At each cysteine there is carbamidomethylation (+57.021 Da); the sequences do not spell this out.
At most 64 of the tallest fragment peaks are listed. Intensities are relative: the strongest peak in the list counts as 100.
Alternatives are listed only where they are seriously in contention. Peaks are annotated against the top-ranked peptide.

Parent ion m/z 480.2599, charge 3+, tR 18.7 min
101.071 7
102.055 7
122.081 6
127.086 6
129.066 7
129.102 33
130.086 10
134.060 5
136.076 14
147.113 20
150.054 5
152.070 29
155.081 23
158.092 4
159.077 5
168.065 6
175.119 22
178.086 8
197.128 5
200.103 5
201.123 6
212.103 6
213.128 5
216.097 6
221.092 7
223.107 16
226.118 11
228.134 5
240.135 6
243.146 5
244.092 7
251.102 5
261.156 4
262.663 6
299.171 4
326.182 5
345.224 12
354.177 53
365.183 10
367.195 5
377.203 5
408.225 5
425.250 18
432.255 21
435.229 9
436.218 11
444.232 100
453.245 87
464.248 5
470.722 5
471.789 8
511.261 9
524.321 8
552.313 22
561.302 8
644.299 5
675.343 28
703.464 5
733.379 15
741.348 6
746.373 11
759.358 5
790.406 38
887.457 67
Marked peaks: y1 at 147.113, y3 at 377.203, y8 at 733.379, y8++ at 367.195, y9 at 790.406, y10 at 887.457, y10++ at 444.232, b2 at 155.081, b3 at 226.118, b4 at 354.177, b5 at 453.245, b6 at 552.313, y1-H2O at 129.102, y1-NH3 at 130.086, b5-NH3 at 436.218, a2 at 127.086, a4 at 326.182, a5 at 425.250, a6 at 524.321, int GA at 129.066, int VP at 197.128, int AQ at 200.103, int PGG at 212.103, int QV at 228.134, int GGK at 243.146, int AQV at 299.171, Imm-Q at 101.071, Imm-E at 102.055
Potential peptides:
#1 PGAQVVPGGGGGKTEK [confident, 99%]
Share of listed intensity explained: 65%; Cleavages seen: 9 of 15; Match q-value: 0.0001

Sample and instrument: The biological material was derived from Marchantia polymorpha. Sample conditions: run type: fraction series; material: thallus with rhizoids; pooled conditions: Tak-1, Tak-2, Mpfer-1, Mpmri-1; extract: strong cation exchange fractionation; fraction: SCX fraction 6. Proteins were proteolysed with trypsin. Instrument: Q Exactive Plus (fragmentation by HCD).